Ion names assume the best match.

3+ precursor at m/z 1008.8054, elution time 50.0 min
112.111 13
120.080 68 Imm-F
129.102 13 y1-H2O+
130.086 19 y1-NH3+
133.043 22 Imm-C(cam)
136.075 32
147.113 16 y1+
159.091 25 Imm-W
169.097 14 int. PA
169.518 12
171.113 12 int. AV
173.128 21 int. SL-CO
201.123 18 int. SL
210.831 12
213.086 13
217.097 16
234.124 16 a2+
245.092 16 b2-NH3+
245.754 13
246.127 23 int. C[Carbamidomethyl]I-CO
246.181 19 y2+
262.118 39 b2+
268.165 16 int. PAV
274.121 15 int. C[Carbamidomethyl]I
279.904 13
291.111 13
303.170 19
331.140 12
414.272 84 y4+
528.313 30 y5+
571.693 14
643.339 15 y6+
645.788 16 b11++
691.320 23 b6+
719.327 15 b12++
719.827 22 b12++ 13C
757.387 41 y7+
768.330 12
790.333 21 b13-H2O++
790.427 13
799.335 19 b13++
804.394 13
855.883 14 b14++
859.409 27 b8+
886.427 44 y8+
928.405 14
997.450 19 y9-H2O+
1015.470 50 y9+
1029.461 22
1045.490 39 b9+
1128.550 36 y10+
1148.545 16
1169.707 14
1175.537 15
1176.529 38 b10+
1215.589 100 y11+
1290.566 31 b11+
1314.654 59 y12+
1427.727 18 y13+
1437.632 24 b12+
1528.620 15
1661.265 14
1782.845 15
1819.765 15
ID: FNTN[Deamidated]GRPAWMNFC[Carbamidomethyl]IVSLEENDNPAVK
Confidence: 95%
Precursor mass error: +1.3 ppm
Explained intensity: 76%
Bond coverage: 19 of 25
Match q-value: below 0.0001
Neutral mass: 3023.394 Da
Residues whose order the peaks leave open: F1-N2, T3-R6, P7-A8, P23-A24

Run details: The sample comes from Prevotella intermedia ATCC 25611 = DSM 20706. Sample conditions: strain: ATCC 25611; medium: brain-heart infusion and tryptic soy broth with hemin, vitamin K and cysteine; time: 24 h growth. Proteins were cut into peptides with trypsin. Acquisition was done on Orbitrap Fusion Lumos.